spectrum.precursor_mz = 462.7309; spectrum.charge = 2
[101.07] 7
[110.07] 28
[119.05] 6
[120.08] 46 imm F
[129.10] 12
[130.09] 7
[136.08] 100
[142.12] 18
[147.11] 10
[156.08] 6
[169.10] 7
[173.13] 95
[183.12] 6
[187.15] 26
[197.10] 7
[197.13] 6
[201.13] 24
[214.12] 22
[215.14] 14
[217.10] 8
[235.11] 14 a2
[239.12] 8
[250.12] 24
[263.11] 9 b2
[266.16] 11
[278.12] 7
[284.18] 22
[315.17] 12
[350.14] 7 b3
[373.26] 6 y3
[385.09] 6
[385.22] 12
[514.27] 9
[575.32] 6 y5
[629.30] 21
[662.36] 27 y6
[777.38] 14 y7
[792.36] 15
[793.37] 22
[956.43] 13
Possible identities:
1. FDSSDVVR [99%]
Formula: C39H61N11O15 | Mass error: +13.4 ppm | Matched intensity: 18% | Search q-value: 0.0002 | Observed mass: 923.447 Da | Order taken from the database: S4-D5, V6-R8
Likely also present: ITVNYYDETHK [z=3] - 147.11 [y1], 215.14 [b2], 284.18 [y2], 385.22 [y3], 514.27 [y4], 629.30 [y5], 792.36 [y6]

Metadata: Experimental condition: material: bacterial cells; medium: meat simulation medium; time: exponential growth phase. Protease used: trypsin. The peptide ions were fragmented by HCD; the mass spectrometer was Q Exactive HF-X.